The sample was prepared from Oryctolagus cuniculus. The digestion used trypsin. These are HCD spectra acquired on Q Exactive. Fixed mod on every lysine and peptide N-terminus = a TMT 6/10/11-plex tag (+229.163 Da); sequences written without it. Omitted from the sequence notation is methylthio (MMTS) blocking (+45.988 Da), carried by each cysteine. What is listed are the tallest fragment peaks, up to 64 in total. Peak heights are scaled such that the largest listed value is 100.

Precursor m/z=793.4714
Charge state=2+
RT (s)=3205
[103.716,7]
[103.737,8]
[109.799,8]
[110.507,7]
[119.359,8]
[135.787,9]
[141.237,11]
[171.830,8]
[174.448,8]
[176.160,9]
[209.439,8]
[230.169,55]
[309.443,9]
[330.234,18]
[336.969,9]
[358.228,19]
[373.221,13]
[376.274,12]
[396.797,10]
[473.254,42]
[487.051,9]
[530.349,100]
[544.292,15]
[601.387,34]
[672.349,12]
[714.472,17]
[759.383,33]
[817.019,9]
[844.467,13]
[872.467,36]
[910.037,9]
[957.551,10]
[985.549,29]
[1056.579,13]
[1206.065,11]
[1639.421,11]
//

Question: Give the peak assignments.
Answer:
- 376.274: y_1 +K
- 530.349: y_3 +PG
- 601.387: y_4 +A
- 714.472: y_5 +L
- 358.228: b_1 +Q
- 473.254: b_2 +D
- 544.292: b_3 +A
- 672.349: b_4 +Q
- 759.383: b_5 +S
- 872.467: b_6 +L
- 985.549: b_7 +L
- 1056.579: b_8 +A
- 330.234: a_1
- 844.467: a_6
- 957.551: a_7
- 230.169: tag ion

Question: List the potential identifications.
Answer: QDAQSLLAPGK
Est. probability: 99%

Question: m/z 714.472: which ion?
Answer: Assignment for m/z 714.472: y_5, i.e. the last 5 residues (LAPGK), charge 1+.

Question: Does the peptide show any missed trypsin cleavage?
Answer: None were missed.

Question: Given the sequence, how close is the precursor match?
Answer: Against the calculated m/z of 793.4693, the error is +2.6 ppm.